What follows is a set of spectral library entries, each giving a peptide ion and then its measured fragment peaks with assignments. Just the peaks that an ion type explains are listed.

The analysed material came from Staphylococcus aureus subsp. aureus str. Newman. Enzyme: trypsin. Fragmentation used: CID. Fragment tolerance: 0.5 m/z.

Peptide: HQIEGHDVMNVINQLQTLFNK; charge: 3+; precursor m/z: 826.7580
(581.5, 44) b10^2+
(622.5, 19) y5
(631.1, 100) b11^2+
(687.7, 29) b12^2+
(744.2, 28) b13^2+
(782.0, 19) y13^2+
(808.6, 52) b14^2+
(863.7, 14) y7
(865.2, 39) b15^2+
(929.0, 29) b16^2+
(979.8, 22) b17^2+
(1036.3, 31) b18^2+
(1105.7, 43) y9
(1106.7, 19) y9 M+1
(1109.9, 34) b19^2+
(1218.8, 16) y10
Match probability: 99%